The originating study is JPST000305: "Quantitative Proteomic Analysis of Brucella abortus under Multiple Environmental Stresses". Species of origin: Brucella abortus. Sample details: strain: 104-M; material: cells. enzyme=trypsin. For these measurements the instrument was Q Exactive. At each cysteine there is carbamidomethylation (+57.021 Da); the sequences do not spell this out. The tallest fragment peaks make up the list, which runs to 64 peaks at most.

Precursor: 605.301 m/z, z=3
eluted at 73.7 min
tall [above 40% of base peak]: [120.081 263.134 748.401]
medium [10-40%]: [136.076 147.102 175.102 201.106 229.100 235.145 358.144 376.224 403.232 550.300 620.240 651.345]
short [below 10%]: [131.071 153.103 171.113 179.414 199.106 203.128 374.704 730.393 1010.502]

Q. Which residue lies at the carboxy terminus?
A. R = arginine.

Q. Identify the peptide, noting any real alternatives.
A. VYLAPMEFDPTFLDR
Certainty: secure, 99%
Could also be: none

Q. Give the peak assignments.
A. 748.40 -> y6, 120.08 -> imm F, 235.15 -> a2, 136.08 -> imm Y, 550.30 -> y4, 651.35 -> y5, 358.14 -> int(PME), 229.10 -> int(PM), 376.22 -> b3, 201.11 -> int(PM-CO), 620.24 -> int(PMEFD), 403.23 -> y3, 730.39 -> y6-H2O, 374.70 -> y6++, 1010.50 -> y8, 171.11 -> int(PT-CO), 199.11 -> int(PT)